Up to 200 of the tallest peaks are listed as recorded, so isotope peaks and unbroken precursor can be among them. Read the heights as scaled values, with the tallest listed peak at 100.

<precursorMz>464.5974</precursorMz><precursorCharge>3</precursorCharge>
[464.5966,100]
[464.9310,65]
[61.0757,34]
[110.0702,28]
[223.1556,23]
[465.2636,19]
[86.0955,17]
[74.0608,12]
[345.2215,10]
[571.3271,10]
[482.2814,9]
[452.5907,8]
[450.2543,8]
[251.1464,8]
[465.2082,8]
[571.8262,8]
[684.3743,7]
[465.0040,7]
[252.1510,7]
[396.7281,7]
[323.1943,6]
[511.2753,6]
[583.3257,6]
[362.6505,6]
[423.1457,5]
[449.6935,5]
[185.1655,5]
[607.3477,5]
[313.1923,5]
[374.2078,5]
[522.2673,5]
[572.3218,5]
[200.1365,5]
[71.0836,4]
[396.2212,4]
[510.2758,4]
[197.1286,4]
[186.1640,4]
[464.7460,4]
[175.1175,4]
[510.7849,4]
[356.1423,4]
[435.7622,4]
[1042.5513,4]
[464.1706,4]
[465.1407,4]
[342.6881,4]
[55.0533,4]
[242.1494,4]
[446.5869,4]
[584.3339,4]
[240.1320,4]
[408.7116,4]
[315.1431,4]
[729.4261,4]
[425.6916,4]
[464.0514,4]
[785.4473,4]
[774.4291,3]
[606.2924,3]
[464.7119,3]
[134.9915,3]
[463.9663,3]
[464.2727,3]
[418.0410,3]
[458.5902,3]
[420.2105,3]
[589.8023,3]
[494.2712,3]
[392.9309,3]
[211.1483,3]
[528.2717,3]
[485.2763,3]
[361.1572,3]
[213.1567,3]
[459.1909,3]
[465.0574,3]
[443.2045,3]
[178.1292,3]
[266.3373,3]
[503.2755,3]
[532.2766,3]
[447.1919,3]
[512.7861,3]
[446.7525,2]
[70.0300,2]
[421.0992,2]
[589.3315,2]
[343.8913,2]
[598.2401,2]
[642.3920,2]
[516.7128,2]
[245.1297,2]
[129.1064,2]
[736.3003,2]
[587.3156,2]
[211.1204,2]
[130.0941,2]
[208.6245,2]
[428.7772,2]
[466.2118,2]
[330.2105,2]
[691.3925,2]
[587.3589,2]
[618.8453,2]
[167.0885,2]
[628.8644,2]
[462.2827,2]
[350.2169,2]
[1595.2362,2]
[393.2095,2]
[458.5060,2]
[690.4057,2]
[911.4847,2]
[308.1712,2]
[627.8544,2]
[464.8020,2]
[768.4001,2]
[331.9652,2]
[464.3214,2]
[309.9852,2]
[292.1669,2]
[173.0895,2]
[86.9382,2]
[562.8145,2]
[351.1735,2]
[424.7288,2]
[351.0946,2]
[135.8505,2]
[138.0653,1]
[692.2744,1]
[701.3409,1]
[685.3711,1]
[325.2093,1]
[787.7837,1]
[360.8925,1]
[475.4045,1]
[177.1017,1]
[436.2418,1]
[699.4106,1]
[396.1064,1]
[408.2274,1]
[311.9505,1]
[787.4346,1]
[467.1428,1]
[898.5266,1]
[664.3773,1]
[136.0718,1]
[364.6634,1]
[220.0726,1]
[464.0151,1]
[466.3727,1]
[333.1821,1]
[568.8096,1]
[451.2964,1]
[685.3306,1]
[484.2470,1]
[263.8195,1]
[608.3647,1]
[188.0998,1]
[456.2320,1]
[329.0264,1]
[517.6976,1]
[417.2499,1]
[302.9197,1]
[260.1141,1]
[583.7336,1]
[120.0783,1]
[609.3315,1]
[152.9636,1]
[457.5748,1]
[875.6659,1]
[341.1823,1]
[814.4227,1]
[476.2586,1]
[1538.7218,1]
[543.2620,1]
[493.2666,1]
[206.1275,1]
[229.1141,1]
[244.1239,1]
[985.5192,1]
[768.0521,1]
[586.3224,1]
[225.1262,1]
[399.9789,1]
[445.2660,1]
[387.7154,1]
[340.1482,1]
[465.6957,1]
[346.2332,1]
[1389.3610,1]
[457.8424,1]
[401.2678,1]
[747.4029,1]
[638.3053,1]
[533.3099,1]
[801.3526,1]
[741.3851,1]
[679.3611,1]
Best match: HLVGSLTTTHGLR (confidence 0.99)
PTMs: none; Share of listed intensity explained: 23%; Backbone bonds with an ion: 11 of 12; Neutral mass: 1390.770 Da; Residues the ladder does not order: G11-L12
Fragment ions: 86.0955 (imm L/I) | 110.0702 (imm H) | 175.1175 (y1) | 223.1556 (a2) | 251.1464 (b2) | 292.1669 (y5++) | 308.1712 (int HGL) | 342.6881 (y6++) | 345.2215 (y3) | 350.2169 (b3) | 393.2095 (y7++) | 396.2212 (b8-H2O++) | 446.7525 (b9-H2O++) | 458.5902 (parent-H2O+++) | 476.2586 (b5-H2O) | 482.2814 (y4) | 493.2666 (y9++) | 494.2712 (b5) | 512.7861 (y10-H2O++) | 571.3271 (y11++) | 571.8262 (y11++ iso1) | 583.3257 (y5) | 584.3339 (y5 iso1) | 589.3315 (b6-H2O) | 607.3477 (b6) | 609.3315 (b12++) | 618.8453 (y12-H2O++) | 627.8544 (y12++) | 684.3743 (y6) | 690.4057 (b7-H2O) | 768.4001 (y7-NH3) | 985.5192 (y9) | 1042.5513 (y10)

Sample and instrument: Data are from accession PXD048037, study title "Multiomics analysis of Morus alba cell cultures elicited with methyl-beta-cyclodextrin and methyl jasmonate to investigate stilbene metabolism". The sample material stems from Morus alba. Sample details: material: suspension culture cells; extract: total protein, phenol extraction, tryptic digest. Proteolysis: trypsin. Instrument and fragmentation method: 6550 iFunnel Q-TOF LC/MS, CID.